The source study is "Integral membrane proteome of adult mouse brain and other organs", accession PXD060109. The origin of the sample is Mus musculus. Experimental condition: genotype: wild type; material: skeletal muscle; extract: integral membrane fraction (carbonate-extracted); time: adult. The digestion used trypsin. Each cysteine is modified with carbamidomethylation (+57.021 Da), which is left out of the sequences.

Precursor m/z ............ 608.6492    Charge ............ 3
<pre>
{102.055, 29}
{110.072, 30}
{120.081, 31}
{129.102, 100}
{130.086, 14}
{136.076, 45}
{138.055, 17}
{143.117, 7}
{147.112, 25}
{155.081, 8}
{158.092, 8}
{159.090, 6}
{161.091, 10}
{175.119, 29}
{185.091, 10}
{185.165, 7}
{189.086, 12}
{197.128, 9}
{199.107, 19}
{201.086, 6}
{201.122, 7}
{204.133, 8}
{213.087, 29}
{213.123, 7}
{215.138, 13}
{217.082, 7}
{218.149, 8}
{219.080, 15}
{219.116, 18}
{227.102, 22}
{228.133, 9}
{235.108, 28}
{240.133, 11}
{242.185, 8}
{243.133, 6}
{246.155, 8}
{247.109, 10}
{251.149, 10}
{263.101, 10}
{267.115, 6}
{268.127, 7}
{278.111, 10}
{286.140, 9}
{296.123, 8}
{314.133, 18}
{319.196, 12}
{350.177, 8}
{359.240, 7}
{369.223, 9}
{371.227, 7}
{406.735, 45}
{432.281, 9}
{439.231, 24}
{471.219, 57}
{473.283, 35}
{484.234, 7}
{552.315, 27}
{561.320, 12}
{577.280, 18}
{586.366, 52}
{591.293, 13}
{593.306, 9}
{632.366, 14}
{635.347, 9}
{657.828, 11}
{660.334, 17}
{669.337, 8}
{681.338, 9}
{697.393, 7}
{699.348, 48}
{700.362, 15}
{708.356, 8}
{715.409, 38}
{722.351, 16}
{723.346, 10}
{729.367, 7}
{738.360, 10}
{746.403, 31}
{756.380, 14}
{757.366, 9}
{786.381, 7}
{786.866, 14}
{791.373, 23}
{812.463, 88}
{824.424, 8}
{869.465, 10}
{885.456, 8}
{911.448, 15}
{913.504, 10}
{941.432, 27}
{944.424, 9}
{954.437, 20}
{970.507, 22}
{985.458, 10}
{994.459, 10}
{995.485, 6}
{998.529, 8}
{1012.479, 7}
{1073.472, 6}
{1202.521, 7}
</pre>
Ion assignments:
175.119 y1
246.155 y2
359.240 y3
473.283 y4
586.366 y5
715.409 y6
812.463 y7
406.735 y7++
913.504 y8
189.086 b2
439.231 b4
552.315 b5
699.348 b6
350.177 b6++
1012.479 b9
158.092 y1-NH3
697.393 y6-H2O
635.347 b6-CH4SO
681.338 b6-H2O
994.459 b9-H2O
161.091 a2
296.123 internal PDT-H2O
314.133 internal PDT
102.055 imm E
110.072 imm H
Proposed peptides:
#1 TSIHIM[Oxidation]PDTPEINLAR | 99%
Modified residues: oxidation on M6; Elemental formula: C78H130N22O26S; Theoretical neutral mass: 1822.9247 Da; Mass error: +0.6 ppm; Matched intensity: 35%; Bond coverage: 12 of 15; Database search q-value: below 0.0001; From protein: Nebulin (Neb, A0A571BF58); Location: 4671-4686; Organism: Mus musculus; Neutral mass: 1822.926 Da; Residues the ladder does not order: T1-S2, I3-H4, P7-D8